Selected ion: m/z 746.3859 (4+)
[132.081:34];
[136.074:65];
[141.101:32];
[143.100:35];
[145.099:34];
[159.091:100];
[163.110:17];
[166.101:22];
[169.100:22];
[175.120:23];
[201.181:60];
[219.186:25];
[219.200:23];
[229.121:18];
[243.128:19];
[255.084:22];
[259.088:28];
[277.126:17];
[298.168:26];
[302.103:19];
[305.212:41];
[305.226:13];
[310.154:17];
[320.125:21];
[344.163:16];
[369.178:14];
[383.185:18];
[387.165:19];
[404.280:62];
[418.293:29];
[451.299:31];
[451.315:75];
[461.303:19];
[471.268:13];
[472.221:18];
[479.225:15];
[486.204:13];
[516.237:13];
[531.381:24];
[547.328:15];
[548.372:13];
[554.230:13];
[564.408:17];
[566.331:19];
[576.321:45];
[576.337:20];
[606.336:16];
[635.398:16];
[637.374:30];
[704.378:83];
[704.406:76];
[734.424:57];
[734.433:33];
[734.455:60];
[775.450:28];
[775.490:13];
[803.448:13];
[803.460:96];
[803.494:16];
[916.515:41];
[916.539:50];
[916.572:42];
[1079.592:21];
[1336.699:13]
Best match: [+304.2054]-VGDQVLYTSSFFGDELWPADK[+304.2054] (0.99)
Modified residues: an iTRAQ 8-plex tag on the N-terminus and an iTRAQ 8-plex tag on K21 | Error: -4.3 ppm | Share of listed intensity explained: 37% | Bonds covered: 10 of 20 | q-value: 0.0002 | Precursor neutral mass: 2981.514 Da
Fragment assignments: y1 +K[+304.2054] 451.315, y3 +AD 637.374, y4 +P 734.433, b1 +[+304.2054]-V 404.280, b2 +G 461.303, b3 +D 576.337, b4 +Q 704.378, b5 +V 803.460, b6 +L 916.539, b7 +Y 1079.592, b10-H2O 1336.699, int. FGD 320.125, imm. Y 136.074, imm. W 159.091, whole tag 305.212

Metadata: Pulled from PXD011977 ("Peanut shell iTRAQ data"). The analysed material came from Arachis hypogaea. Conditions of this sample: run type: fraction series; material: shell; extract: high-pH reversed-phase peptide fraction; itraq channels: mixed treatment conditions. Protein cleavage by trypsin. For these measurements the instrument was TripleTOF 5600.